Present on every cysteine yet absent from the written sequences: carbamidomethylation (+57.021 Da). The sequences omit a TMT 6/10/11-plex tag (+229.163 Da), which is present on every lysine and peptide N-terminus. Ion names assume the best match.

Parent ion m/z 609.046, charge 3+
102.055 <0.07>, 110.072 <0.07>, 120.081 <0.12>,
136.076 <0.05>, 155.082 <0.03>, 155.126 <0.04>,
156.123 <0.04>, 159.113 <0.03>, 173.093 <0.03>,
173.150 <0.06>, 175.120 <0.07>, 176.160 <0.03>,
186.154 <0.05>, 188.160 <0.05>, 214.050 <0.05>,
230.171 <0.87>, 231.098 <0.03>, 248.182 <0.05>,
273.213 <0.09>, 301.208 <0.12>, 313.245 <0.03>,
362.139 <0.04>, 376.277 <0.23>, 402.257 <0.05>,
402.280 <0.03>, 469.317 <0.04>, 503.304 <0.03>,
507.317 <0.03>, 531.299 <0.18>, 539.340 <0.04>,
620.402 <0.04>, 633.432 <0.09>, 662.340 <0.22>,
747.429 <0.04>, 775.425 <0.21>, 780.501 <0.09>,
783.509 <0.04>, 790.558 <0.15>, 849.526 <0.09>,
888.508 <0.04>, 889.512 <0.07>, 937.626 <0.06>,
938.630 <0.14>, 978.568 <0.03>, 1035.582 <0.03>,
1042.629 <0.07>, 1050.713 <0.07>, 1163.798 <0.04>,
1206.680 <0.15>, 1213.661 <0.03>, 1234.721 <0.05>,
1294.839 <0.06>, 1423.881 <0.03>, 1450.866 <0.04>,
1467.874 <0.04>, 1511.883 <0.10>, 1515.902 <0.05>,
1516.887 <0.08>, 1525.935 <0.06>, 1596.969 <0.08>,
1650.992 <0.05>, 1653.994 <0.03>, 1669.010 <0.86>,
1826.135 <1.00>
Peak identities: y1 = 376.28, y3 = 790.56, y4 = 937.63, y4²⁺ = 469.32, y5 = 1050.71, y6 = 1163.80, y7 = 1294.84, y8 = 1423.88, b1 = 301.21, b2 = 402.26, b3 = 531.30, b4 = 662.34, b5 = 775.43, b6 = 888.51, b7 = 1035.58, a1 = 273.21, a3 = 503.30, a5 = 747.43, internal TEM = 362.14, E immonium = 102.06, F immonium = 120.08, intact tag = 230.17
Best hit: ATEMLIFGKK
Chance of being right: 99%
Modified residues: only the fixed ones
Chemical formula: C76[13C]12H148N15[15N]3O20S
Cleavages seen: 8 of 9
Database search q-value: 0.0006
Source protein: Enoyl-CoA delta isomerase 2 (ECI2, O75521)
Taxon: Homo sapiens
Neutral mass: 1824.116 Da
Order not shown by the fragments: G8-K9

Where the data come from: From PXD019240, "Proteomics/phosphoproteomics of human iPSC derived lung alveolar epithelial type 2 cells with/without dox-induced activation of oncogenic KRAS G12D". The sample was sourced from Homo sapiens. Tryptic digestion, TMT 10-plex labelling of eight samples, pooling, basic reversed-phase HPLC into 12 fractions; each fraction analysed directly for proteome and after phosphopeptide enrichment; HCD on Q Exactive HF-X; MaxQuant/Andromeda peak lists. Sample details: strain: iPSC line with NKX2-1 GFP and SFTPC tdTomato reporters; material: iPSC-derived alveolar epithelial type 2 cells; genotype: doxycycline-inducible KRAS G12D in AAVS1; extract: whole proteome; tmt mix: doxycycline vs vehicle. Protein digestion was performed with trypsin. For these measurements the instrument was Q Exactive HF-X. These are deconvoluted peaks, so an ion of higher charge, the precursor included, can appear at its 1+ m/z.